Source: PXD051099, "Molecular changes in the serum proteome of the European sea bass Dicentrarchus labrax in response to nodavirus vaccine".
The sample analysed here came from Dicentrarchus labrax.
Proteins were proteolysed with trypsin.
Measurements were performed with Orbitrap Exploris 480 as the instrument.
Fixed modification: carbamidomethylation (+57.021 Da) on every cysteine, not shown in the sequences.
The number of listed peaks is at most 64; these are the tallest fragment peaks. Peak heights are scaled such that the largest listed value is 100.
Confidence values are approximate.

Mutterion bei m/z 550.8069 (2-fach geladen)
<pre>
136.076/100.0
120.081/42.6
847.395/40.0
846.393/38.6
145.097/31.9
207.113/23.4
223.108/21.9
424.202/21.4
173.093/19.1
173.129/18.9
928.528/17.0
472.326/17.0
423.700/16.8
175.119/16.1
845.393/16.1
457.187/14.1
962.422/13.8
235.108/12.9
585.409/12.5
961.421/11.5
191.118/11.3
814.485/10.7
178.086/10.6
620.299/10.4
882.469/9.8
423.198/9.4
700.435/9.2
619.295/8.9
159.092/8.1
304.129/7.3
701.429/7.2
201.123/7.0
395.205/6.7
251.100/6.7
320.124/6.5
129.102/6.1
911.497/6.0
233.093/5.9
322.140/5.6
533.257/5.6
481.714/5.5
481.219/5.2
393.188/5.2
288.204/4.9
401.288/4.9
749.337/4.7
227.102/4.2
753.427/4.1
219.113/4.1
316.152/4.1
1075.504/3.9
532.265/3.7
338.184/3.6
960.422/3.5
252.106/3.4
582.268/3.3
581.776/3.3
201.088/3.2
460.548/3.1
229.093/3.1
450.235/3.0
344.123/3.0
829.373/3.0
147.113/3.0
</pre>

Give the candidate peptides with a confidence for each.
TANNDIALLR
Est. probability: 99%
Other contenders: nothing close

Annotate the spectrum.
145.097: a2 | 173.093: b2 | 175.119: y1 | 288.204: y2 | 401.288: y3 | 472.326: y4 | 585.409: y5 | 700.435: y6 | 814.485: y7 | 911.497: y8-17 | 928.528: y8

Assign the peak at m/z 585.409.
m/z 585.409 represents y5, namely the last 5 residues (IALLR), charge 1+.

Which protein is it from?
Coagulation factor VII (A0A8C4HAM2), residues 313 to 322.

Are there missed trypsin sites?
No site was missed.

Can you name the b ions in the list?
b2.